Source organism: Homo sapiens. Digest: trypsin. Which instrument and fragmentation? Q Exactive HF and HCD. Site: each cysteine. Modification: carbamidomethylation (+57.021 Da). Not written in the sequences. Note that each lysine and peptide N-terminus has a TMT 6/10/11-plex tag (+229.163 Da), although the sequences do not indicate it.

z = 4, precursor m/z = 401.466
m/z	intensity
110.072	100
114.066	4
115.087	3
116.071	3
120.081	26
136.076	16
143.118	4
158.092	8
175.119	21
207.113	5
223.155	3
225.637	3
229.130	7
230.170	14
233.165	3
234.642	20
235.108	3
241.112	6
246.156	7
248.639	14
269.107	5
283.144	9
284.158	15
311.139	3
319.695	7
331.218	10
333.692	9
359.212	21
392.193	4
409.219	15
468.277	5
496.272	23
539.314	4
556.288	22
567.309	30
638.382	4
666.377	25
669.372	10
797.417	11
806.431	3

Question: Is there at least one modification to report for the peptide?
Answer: None.

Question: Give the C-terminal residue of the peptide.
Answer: Arginine, symbol R.

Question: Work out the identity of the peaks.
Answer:
175.119,y1 +R
246.156,y2 +A
409.219,y3 +Y
556.288,y4 +F
669.372,y5 +L
806.431,y6 +H
359.212,b1 +E
496.272,b2 +H
248.639,b2++
567.309,b3 +A
284.158,b3++
666.377,b4 +V
333.692,b4++
797.417,b5 +M
158.092,y1-NH3
229.130,y2-NH3
392.193,y3-NH3
331.218,a1
468.277,a2
539.314,a3
638.382,a4
207.113,internal-YA-CO
235.108,internal-YA
241.112,internal-MH-CO
269.107,internal-MH
283.144,internal-FY-CO
311.139,internal-FY
110.072,imm(H)
120.081,imm(F)
136.076,imm(Y)
230.170,cleaved tag

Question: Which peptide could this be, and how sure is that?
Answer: EHAVMHLFYAR
Estimated probability: 99%
Alternative assignments: none

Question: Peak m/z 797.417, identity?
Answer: Assignment for m/z 797.417: b5, i.e. the first 5 residues (EHAVM), charge 1+.